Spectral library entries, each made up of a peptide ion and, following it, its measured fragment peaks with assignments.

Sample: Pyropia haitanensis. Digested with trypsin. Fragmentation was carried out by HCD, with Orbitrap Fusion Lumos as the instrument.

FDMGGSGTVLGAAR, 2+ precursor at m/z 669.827
119.611	3	?
120.080	30	immonium F
125.743	3	?
129.100	3	?
136.078	3	?
138.701	3	?
171.243	3	?
175.119	11	y1
178.220	24	?
191.118	3	?
217.098	9	?
219.080	7	?
235.107	19	a2
246.154	4	y2
263.103	40	b2
374.216	21	y4
487.301	24	y5
567.743	5	?
586.365	10	y6
638.796	5	?
687.425	10	y7
744.437	35	y8
745.453	11	?
831.472	27	y9
832.465	12	?
888.490	44	y10
927.514	7	y11-H2O
945.516	100	y11
1076.552	29	y12
1077.572	14	?
1191.571	14	y13
1192.589	12	?
Match probability: 0.99

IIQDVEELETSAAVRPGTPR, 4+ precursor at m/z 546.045
175.119	7	y1
178.206	13	?
178.245	15	?
199.180	24	a2
227.175	7	b2
244.093	10	int QD
343.163	8	int QDV
345.208	7	?
391.734	7	y7(2+)
427.256	20	y8(2+)
462.773	31	y9(2+)
470.262	8	b4
472.204	7	int QDVE
484.266	8	?
484.743	8	?
506.292	54	y10(2+)
519.208	8	?
527.304	12	y5
556.817	100	y11(2+)
569.321	10	b5
612.331	27	y12-H2O(2+)
621.336	82	y12(2+)
622.348	24	?
668.864	14	y13-H2O(2+)
675.324	8	?
677.874	29	y13(2+)
698.372	11	b6
710.320	7	?
714.331	9	?
733.387	14	y14-H2O(2+)
742.383	10	y14(2+)
742.911	7	?
789.394	7	?
797.935	9	?
798.398	11	y15-NH3(2+)
806.902	9	?
807.428	13	?
827.419	16	b7
856.447	7	y16(2+)
907.480	7	?
Match probability: 0.99

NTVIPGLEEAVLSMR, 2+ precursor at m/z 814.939
155.081	2	int PG
175.119	2	y1
178.231	7	?
188.103	4	a2
198.087	8	b2-H2O
201.124	4	int TV
216.098	18	b2
269.162	3	?
271.141	2	?
287.172	5	a3
297.157	18	b3-H2O
298.156	3	?
315.167	22	b3
393.188	2	y3
397.207	2	int PGLE
428.252	3	b4
506.284	2	y4
525.285	1	?
526.255	2	int PGLEE
597.293	2	int PGLEEA
601.322	9	y11(2+)
605.339	2	y5
617.330	1	?
676.385	4	y6
696.361	2	?
805.427	3	y7
809.445	1	?
918.483	3	?
934.479	5	y8
975.494	2	?
1047.563	2	y9
1076.548	3	?
1104.574	7	y10
1183.630	2	y11-H2O
1184.619	3	y11-NH3
1201.634	100	y11
1286.683	2	?
1314.722	12	y12
1413.787	2	y13
1414.764	2	?
Match probability: 0.99

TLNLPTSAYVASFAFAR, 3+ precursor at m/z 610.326
171.113	5	int VA
175.119	10	y1
178.225	11	?
187.144	36	a2
200.139	7	int LN-CO
207.113	6	?
215.139	15	b2
221.086	5	?
228.134	4	int LN
235.147	5	?
268.130	5	?
329.183	23	b3
339.168	5	?
346.193	5	?
355.071	31	?
357.177	6	int PTSA
376.198	5	y3-NH3
393.225	17	y3
442.268	9	b4
464.263	36	y4
492.247	6	?
520.243	8	int PTSAY
619.313	6	int PTSAYV
698.362	73	y6
709.392	5	b7-H2O
751.390	8	y7-H2O
763.404	6	?
769.399	100	y7
780.422	9	b8-H2O
781.423	10	?
798.434	21	b8
868.466	38	y8
943.493	5	b9-H2O
944.478	7	b9-NH3
961.496	14	b9
1031.528	14	y9
1102.571	5	y10
1189.591	9	y11
1290.636	4	y12
1387.704	6	y13
Match probability: 0.99